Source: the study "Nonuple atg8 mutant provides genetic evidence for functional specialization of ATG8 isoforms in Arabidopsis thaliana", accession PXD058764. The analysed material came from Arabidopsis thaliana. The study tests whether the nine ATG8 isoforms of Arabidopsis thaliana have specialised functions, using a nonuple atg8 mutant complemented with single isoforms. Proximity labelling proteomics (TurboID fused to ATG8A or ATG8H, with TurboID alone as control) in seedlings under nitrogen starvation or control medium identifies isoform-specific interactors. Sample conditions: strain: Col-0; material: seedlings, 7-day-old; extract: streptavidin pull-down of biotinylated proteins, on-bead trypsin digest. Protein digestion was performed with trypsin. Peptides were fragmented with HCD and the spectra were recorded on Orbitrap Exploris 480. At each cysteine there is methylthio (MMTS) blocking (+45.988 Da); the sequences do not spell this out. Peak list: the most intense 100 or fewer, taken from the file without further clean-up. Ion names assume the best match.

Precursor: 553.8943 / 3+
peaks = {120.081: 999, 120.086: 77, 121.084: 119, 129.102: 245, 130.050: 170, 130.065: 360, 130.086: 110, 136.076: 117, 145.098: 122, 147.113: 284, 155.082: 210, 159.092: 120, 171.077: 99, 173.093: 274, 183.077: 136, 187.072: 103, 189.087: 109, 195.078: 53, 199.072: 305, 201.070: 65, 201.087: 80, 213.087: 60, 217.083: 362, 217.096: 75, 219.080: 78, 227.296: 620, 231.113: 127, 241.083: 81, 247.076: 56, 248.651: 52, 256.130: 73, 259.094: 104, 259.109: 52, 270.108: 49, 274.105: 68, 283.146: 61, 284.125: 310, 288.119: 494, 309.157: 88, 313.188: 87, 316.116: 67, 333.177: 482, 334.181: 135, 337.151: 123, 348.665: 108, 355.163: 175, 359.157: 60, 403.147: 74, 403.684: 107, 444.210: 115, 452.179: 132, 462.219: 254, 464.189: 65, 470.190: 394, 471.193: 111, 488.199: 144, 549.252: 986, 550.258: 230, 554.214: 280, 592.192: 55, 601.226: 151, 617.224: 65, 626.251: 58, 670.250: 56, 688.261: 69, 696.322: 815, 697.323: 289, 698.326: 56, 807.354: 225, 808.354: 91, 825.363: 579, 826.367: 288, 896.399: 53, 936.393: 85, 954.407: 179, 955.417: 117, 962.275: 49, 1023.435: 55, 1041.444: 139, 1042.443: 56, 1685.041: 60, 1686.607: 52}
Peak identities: immonium F 120.08, immonium F isotope 121.08, y1-18 129.10, y1-17 130.09, y1 147.11, a2 173.09, b2-18 183.08, internal AD 187.07, internal SE-28 189.09, internal SE-18 199.07, internal MS-18 201.07, b2 201.09, internal SE 217.08, internal MS 219.08, internal EE-18 241.08, internal DM 247.08, internal EE 259.09, internal TAD-18 270.11, internal SEG 274.11, b3-18 284.13, internal TAD 288.12, internal EGE 316.12, y3 333.18, y3 isotope 334.18, y6(2+) 348.67, b4-18 355.16, internal ATAD 359.16, internal SEGE 403.15, y4-18 444.21, y4 462.22, b5-18 470.19, b5-18 isotope 471.19, b5 488.20, y5 549.25, y5 isotope 550.26, b6-18 601.23, b7-18 688.26, y6 696.32, y6 isotope 697.32, y6 2nd isotope 698.33, y7-18 807.35, y7-18 isotope 808.35, y7 825.36, y7 isotope 826.37, y8-18 936.39, y8 954.41, y8 isotope 955.42, y9-18 1023.44, y9 1041.44, y9 isotope 1042.44
Possible identities:
1. EATADMSEEFSEGEK | secure, 99%
PTMs: none; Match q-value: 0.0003; Protein match: Sucrose-phosphate synthase 1 (SPS1, Q94BT0); Location: 115-129